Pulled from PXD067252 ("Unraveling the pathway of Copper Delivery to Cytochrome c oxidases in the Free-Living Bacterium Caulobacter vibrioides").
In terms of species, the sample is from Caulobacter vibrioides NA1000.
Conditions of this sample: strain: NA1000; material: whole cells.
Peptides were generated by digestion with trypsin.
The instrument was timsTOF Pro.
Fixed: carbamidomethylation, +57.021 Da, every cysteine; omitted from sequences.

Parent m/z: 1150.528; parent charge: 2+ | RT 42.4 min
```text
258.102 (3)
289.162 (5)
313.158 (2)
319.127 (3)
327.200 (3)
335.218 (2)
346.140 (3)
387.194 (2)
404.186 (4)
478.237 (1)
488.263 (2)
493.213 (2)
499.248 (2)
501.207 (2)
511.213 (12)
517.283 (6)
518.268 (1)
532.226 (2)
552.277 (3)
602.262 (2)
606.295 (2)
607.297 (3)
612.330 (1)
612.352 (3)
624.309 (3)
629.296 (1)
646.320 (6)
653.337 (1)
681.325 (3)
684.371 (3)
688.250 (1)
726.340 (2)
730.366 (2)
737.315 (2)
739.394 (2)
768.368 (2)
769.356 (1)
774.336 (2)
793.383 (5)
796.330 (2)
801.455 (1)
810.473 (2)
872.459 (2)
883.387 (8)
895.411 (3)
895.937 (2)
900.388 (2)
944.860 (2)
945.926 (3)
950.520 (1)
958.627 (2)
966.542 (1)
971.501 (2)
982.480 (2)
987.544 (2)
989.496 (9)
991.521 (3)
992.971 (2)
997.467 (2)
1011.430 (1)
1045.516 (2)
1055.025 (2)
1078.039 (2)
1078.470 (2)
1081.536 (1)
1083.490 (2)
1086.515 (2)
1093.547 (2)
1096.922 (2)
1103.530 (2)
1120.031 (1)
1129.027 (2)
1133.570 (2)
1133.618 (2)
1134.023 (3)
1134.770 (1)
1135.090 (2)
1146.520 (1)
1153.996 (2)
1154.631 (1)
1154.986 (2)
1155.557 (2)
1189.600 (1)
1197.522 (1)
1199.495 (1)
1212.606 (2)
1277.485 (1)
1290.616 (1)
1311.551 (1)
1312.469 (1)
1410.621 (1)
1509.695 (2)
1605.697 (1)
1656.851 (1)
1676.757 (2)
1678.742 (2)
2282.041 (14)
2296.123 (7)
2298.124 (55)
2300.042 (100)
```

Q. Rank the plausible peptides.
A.
* FFDTIGSDQDANPVFELDNR (confidence 99%)

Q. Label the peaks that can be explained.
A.
- 289.162: y2
- 404.186: y3
- 493.213: b4-H2O
- 511.213: b4
- 517.283: y4
- 606.295: b5-H2O
- 624.309: b5
- 629.296: y5-NH3
- 646.320: y5
- 681.325: b6
- 768.368: b7
- 793.383: y6
- 883.387: b8
- 895.411: y16++
- 971.501: y8-H2O
- 989.496: y8
- 1011.430: b9
- 1086.515: y9-NH3
- 1103.530: y9
- 1197.522: b11
- 1311.551: b12
- 1676.757: y15
- 2300.042: parent

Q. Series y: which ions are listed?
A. y2, y3, y4, y5, y6, y8, y9, y15 and y16.

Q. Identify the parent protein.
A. Alpha-methylacyl-CoA racemase (CCNA_02410, A0A0H3C9Q0), residues 44 to 63.

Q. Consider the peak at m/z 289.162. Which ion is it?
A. Identity of m/z 289.162: y2 - the last 2 residues (NR), charge 1+.